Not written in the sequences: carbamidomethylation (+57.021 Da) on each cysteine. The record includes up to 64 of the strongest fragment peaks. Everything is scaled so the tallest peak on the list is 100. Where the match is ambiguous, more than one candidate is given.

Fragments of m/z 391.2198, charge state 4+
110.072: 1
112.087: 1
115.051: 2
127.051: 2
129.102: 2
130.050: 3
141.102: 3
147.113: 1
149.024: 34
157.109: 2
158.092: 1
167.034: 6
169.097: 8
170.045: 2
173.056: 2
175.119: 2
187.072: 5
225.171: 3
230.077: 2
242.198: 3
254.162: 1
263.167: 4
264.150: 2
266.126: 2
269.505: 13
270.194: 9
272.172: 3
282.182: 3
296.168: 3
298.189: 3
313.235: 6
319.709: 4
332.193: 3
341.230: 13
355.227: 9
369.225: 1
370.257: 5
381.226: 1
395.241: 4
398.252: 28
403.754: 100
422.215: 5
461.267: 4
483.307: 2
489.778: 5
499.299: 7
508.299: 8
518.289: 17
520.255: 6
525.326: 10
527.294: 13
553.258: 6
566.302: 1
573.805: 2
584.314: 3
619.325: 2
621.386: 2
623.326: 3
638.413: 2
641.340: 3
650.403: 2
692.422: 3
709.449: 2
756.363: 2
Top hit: RLAGEGGDPALPRPR
Chance of being right: 99%
Modifications: none; Theoretical neutral mass: 1560.8485 Da; Protein match: Myocyte-specific enhancer factor 2B (MEF2B, Q02080); Position in protein: 115-129; Observed mass: 1560.850 Da; Stretches of unproven order: R1-L2, P12-R13
Peak assignments: immonium R-NH3 112.087, internal GG 115.051, internal PA-CO 141.102, y1-H2O 157.109, y1-NH3 158.092, internal PA 169.097, internal GD 173.056, y1 175.119, internal GE 187.072, internal GGD 230.077, a2 242.198, y2-H2O 254.162, y4++ 263.167, b5++ 264.150, y7+++ 269.505, b2 270.194, y2 272.172, internal PAL 282.182, a3 313.235, y5++ 319.709, b3 341.230, y6++ 355.227, a4 370.257, b4-NH3 381.226, y7-NH3++ 395.241, b4 398.252, y7++ 403.754, y8++ 461.267, y9++ 489.778, a5 499.299, y4-NH3 508.299, y10++ 518.289, y4 525.326, b5 527.294, b6-H2O 566.302, y11-H2O++ 573.805, b6 584.314, y5-NH3 621.386, b7-H2O 623.326, y5 638.413, b7 641.340, y6-NH3 692.422, y6 709.449, b8 756.363

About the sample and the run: Sample source (organism): Homo sapiens. Digestion: trypsin. Fragmentation technique: HCD.